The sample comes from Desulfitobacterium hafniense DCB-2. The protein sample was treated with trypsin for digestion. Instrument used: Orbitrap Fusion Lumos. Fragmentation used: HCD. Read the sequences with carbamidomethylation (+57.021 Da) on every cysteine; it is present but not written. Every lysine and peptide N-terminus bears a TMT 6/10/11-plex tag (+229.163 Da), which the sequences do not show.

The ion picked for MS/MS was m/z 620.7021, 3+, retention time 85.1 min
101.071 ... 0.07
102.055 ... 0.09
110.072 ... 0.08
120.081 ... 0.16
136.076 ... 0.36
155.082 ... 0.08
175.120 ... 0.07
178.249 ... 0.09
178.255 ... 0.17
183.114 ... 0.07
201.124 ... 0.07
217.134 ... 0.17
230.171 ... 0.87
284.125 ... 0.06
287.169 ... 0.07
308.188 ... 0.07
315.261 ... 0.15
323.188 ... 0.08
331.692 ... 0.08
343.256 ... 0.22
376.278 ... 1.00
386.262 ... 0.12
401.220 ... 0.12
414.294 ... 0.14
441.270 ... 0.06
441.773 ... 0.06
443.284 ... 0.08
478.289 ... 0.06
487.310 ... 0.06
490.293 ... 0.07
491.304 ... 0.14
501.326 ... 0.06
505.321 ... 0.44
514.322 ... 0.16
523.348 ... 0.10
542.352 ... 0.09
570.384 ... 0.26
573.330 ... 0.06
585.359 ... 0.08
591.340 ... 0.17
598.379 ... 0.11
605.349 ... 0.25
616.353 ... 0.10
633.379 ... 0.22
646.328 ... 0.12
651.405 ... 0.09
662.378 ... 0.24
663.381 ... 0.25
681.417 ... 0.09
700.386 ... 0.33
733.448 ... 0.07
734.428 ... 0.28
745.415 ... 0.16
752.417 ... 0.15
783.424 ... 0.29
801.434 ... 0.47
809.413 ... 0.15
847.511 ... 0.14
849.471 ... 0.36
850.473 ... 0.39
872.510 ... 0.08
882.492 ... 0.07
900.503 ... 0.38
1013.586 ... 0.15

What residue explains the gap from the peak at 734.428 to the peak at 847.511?
The two peaks differ by 113.083; this matches leucine or isoleucine (L/I), residue mass 113.084.

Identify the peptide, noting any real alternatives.
GVQADTVILTQEK
Chance of being right: 0.99

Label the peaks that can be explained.
376.278 (y1) | 505.321 (y2) | 633.379 (y3) | 734.428 (y4) | 847.511 (y5) | 386.262 (b2) | 514.322 (b3) | 585.359 (b4) | 700.386 (b5) | 801.434 (b6) | 900.503 (b7) | 1013.586 (b8) | 487.310 (y2-18) | 616.353 (y3-17) | 308.188 (y3-18^2) | 783.424 (b6-18) | 882.492 (b7-18) | 872.510 (a7) | 101.071 (immonium Q) | 102.055 (immonium E) | 230.171 (tag ion)